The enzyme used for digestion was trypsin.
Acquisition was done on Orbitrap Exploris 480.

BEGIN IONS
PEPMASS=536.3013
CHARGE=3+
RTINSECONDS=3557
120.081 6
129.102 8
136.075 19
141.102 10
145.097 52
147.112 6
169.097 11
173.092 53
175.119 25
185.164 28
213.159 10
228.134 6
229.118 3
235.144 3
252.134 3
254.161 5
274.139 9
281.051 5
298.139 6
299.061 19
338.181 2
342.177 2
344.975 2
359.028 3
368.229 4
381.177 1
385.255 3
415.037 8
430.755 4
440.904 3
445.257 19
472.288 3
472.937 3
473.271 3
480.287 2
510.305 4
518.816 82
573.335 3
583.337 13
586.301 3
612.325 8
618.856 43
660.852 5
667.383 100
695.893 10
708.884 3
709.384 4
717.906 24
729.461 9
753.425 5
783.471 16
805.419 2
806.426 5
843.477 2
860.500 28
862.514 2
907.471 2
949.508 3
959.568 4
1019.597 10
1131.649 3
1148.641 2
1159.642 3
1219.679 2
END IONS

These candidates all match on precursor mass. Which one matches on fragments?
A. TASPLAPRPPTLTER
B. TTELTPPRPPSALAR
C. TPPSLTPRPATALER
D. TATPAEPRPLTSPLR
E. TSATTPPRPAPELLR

Option D. For the b and y ions, the match counts are 4 for A, 2 for B, 2 for C, 13 for D and 3 for E.

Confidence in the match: confident, 99%
Peak annotations:
175.119,y1
385.255,y3
472.288,y4
573.335,y5
783.471,y7
518.816,y9 2+
583.337,y10 2+
618.856,y11 2+
667.383,y12 2+
445.257,y12 3+
717.906,y13 2+
753.425,y14 2+
173.092,b2
274.139,b3
368.229,y3-NH3
228.134,y4-NH3 2+
1019.597,y9-NH3
510.305,y9-NH3 2+
1148.641,y10-NH3
1219.679,y11-NH3
145.097,a2
141.102,PA-CO internal
169.097,PA internal
254.161,PR internal
298.139,PAE internal